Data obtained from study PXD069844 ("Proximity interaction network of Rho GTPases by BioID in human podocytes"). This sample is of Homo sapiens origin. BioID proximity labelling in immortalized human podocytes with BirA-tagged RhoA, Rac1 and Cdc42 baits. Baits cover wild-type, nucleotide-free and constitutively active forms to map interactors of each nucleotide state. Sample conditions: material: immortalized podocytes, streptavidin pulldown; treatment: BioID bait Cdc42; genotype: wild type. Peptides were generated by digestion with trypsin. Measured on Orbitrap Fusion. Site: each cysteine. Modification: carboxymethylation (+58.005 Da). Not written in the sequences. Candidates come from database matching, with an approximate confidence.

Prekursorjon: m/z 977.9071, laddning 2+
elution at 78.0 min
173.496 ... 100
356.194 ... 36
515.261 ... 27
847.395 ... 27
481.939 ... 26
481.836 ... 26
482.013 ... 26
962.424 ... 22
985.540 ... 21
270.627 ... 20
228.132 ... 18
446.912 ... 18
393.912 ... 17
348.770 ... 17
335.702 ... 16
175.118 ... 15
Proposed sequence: LNQVCFDDDGTSSPQDR 90%
Formula: C78H119N23O34S
Precursor mass error: -0.7 ppm
Share of listed intensity explained: 33%
Source protein: Nuclear pore complex protein Nup93 (NUP93, Q8N1F7)
Residues: 418-434
Taxon: Homo sapiens
Precursor neutral mass: 1953.800 Da
Order not fixed by the main ion series: L1-N2, V4-D8, G10-S13, P14-D16
Fragment annotation: 356.19 = b3; 515.26 = y4; 847.40 = y8; 962.42 = y9; 228.13 = b2; 175.12 = y1